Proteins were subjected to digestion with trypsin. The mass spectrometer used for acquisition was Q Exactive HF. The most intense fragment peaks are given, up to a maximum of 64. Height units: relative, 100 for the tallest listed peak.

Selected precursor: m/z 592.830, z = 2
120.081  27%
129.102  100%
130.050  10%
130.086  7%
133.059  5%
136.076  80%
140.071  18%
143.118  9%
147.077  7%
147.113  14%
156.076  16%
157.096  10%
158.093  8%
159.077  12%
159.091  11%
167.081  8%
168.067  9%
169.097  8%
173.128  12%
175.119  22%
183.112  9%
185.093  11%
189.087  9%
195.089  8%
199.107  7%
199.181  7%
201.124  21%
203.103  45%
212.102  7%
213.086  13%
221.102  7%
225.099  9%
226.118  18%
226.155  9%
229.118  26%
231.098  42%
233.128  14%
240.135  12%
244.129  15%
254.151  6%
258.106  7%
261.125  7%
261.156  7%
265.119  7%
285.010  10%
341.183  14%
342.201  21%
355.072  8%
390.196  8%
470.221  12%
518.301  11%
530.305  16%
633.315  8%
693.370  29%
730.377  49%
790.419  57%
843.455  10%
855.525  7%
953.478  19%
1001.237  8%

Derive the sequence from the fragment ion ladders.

The precursor's neutral mass is 1183.645 Da, given m/z 592.830 and charge 2+.

The y series goes from the C-terminus, and its starting value is water plus a proton (19.018):
y1 147.113: +128.095 = K
y2 261.156: +114.043 = N
y3 390.196: +129.040 = E
y4 518.301: +128.105 = K
y5 633.315: +115.014 = D
y6 730.377: +97.062 = P
y7 843.455: +113.078 = L/I
MH+ - last y ion: 341.20 = a gap (residues unknown)

b series, N-terminal residue first, counted from a proton (1.007):
b2 229.118: +228.111 = possibly D + L/I, or E + V, or M + P (order not shown)
b3 342.201: +113.083 = L/I

So far the sequence reads <gap 228.111>LLPDKENK, with masses in place of the unread parts. L stands for leucine or isoleucine, which have the same mass.

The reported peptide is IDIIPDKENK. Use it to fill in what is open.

ID weighs 228.111, for the gap of 228.111.
Calculated mass 1183.645 Da; observed 1183.645 Da.

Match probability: 99%
Marked peaks:
ion	m/z
y1+	147.113
y2+	261.156
y3+	390.196
y4+	518.301
y5+	633.315
y6+	730.377
y7+	843.455
b2+	229.118
b3+	342.201
y1-H2O+	129.102
y1-NH3+	130.086
y2-NH3+	244.129
a2+	201.124